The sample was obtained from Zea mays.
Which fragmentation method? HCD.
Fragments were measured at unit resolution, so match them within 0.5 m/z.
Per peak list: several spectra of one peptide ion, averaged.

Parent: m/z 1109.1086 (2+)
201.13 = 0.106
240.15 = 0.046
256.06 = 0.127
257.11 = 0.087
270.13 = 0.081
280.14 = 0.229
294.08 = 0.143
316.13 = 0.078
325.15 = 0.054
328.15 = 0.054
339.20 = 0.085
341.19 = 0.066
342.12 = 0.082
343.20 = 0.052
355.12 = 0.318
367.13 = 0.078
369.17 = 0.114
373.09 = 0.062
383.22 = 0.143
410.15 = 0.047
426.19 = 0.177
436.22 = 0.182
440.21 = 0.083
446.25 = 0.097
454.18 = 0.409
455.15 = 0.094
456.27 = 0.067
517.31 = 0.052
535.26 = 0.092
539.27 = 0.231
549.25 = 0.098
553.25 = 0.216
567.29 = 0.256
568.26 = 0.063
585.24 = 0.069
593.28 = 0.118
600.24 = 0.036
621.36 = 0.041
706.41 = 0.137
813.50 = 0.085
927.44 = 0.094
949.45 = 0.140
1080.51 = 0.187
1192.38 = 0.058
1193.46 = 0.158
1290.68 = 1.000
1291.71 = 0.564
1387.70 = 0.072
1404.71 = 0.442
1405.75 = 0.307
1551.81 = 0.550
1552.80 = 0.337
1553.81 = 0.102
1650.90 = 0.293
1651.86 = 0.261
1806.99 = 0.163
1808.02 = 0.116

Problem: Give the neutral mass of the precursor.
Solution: Computed: 2216.203 Da. Method: (m/z − 1.00728) × 2.

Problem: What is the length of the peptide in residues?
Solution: Number of residues: 20.

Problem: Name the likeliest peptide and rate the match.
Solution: IPTVGVVFNPIMNELFTAVR
Estimated probability: 99%

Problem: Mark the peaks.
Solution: 256.06 = y_2-18 | 294.08 = b_3-18 | 328.15 = y_3-17 | 383.22 = a_4 | 440.21 = a_5 | 446.25 = y_4 | 539.27 = a_6 | 549.25 = b_6-18 | 567.29 = b_6 | 568.26 = b_6 13C | 593.28 = y_5 | 706.41 = y_6 | 813.50 = b_8 | 927.44 = b_9 | 949.45 = y_8 | 1080.51 = y_9 | 1290.68 = y_11 | 1291.71 = y_11 13C | 1387.70 = y_12-17 | 1404.71 = y_12 | 1405.75 = y_12 13C | 1551.81 = y_13 | 1552.80 = y_13 13C | 1650.90 = y_14 | 1651.86 = y_14 13C | 1806.99 = y_16 | 1808.02 = y_16 13C

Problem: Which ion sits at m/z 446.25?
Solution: Peak at m/z 446.25, assigned y_4: the last 4 residues (TAVR), charge 1+.

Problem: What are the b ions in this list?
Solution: b6, b8 and b9.

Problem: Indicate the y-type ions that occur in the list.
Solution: y4, y5, y6, y8, y9, y11, y12, y13, y14 and y16.

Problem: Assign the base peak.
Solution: The peak at m/z 1290.68 belongs to y_11, i.e. the last 11 residues (PIMNELFTAVR), charge 1+.